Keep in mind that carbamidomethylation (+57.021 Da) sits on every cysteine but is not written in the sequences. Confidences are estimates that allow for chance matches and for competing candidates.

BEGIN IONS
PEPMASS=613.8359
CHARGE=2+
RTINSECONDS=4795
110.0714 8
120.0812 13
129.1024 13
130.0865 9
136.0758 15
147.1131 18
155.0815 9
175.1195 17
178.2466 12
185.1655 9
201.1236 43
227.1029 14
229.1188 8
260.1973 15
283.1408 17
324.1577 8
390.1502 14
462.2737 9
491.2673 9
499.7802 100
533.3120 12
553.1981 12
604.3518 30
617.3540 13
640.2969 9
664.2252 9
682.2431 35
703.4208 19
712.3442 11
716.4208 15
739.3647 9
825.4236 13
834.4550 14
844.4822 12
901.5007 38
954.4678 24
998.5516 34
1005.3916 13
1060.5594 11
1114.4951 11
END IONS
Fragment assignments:
y1 +K: 147.1131
y2 +L: 260.1973
y5 +EEV: 617.3540
y6 +V: 716.4208
y7 +Q: 844.4822
y8 +G: 901.5007
y9 +P: 998.5516
y9++: 499.7802
b2 +DL: 229.1188
b7: 739.3647
y1-H2O: 129.1024
y1-NH3: 130.0865
y9-NH3++: 491.2673
a2: 201.1236
int. PG: 155.0815
int. PGQ: 283.1408
int. PGQVEE: 640.2969
Best candidate: DLPGQVEEVLK
ID confidence: near certain, 99%
Mods: none; Calculated mass: 1225.6554 Da; Error: +1.5 ppm; Explained intensity: 53%; Neutral mass: 1225.657 Da
Likely also present: ICELFNFER, charge 2, m/z 614.30; its peaks: y1 175.1195, y5 712.3442, y6 825.4236, y7 954.4678, y8 1114.4951

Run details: The sample derives from Moorella thermoacetica ATCC 39073. The sample: strain: ATCC 39073. Digestion of the proteins employed trypsin. How were the spectra acquired? On Orbitrap Fusion Lumos, using HCD.